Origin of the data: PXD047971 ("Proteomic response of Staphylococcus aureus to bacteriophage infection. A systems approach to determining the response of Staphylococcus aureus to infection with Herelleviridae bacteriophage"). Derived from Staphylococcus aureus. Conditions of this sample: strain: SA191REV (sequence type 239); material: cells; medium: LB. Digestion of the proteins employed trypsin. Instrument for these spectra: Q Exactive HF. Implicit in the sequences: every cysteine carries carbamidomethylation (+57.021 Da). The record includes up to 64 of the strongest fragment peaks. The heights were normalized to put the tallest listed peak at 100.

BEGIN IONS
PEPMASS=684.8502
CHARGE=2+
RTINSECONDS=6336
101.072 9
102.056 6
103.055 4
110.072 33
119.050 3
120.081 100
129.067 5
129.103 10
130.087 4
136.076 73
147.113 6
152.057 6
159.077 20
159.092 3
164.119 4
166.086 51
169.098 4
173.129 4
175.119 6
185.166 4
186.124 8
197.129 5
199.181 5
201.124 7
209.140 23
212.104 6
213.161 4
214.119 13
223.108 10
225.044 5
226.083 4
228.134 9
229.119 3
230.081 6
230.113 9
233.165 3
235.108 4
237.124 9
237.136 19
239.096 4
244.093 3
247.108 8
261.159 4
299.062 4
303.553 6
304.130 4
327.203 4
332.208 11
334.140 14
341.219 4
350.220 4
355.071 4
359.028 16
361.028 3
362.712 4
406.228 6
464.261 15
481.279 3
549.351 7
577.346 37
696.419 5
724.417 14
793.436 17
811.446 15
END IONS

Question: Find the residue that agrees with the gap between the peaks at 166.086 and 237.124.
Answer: It works out to 71.038, which fits alanine (A) (residue mass 71.037).

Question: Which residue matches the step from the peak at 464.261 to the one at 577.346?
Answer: Spacing 113.085 -> leucine or isoleucine (L/I), residue mass 113.084.

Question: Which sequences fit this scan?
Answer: {"HVLNLFSYTGAF": "confident, 99%"}

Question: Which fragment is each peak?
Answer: 120.081 immonium F; 136.076 immonium Y; 166.086 y1; 577.346 b5; 110.072 immonium H; 209.140 a2; 159.077 internal-TG; 237.136 b2; 793.436 b7-18; 811.446 b7; 464.261 b4; 724.417 b6; 332.208 b3-18; 237.124 y2; 230.113 internal-TGA; 228.134 internal-LN; 101.072 internal-GA-28; 549.351 a5; 406.228 b7(2+); 212.104 internal-TGA-18; 129.067 internal-GA; 696.419 a6; 362.712 b6(2+); 213.161 internal-VL; 327.203 internal-VLN; 185.166 internal-VL-28; 341.219 internal-LNL; 235.108 internal-FS; 350.220 b3; 261.159 internal-LF; 233.165 internal-LF-28